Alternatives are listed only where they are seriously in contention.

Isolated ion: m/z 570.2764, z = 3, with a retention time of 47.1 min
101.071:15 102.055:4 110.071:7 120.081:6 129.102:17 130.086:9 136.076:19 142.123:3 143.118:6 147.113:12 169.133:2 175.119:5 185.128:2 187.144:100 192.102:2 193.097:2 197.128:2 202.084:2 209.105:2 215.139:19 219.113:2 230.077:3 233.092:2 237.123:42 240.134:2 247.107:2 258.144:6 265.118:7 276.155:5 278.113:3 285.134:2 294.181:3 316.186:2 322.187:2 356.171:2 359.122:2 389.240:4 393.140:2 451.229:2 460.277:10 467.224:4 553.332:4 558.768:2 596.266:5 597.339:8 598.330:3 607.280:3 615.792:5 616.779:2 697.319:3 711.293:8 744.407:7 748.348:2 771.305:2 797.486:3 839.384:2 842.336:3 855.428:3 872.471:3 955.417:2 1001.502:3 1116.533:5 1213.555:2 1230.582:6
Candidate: TLTYNDEQFHALEK
P(correct): 99%
Elemental formula: C76H113N19O26; Calculated monoisotopic mass: 1707.8104 Da; Mass error: -1.8 ppm; Cleavages seen: 12 of 13; Species: Drosophila melanogaster; Measured neutral mass: 1707.807 Da; Order not fixed by the main ion series: T1-L2
Peak assignments: 101.071 -> imm. Q | 102.055 -> imm. E | 110.071 -> imm. H | 120.081 -> imm. F | 129.102 -> y1-H2O | 130.086 -> y1-NH3 | 136.076 -> imm. Y | 147.113 -> y1 | 185.128 -> int. AL | 187.144 -> a2 | 197.128 -> b2-H2O | 202.084 -> int. ND-CO | 209.105 -> int. HA | 215.139 -> b2 | 230.077 -> int. ND | 237.123 -> int. TY-CO | 247.107 -> int. TY-H2O | 258.144 -> y2-H2O | 265.118 -> int. TY | 276.155 -> y2 | 278.113 -> int. YN | 285.134 -> int. FH | 316.186 -> b3 | 322.187 -> int. HAL | 356.171 -> int. FHA | 359.122 -> int. NDE | 389.240 -> y3 | 393.140 -> int. YND | 451.229 -> int. HALE | 460.277 -> y4 | 558.768 -> y9^2 | 597.339 -> y5 | 607.280 -> y10-NH3^2 | 615.792 -> y10^2 | 697.319 -> y11^2 | 744.407 -> y6 | 855.428 -> y7-NH3 | 872.471 -> y7 | 1001.502 -> y8 | 1116.533 -> y9 | 1213.555 -> y10-NH3 | 1230.582 -> y10

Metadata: Organism: Drosophila melanogaster. Digestion of the proteins employed trypsin. The fragmentation method was HCD, and the measurements were made on Q Exactive.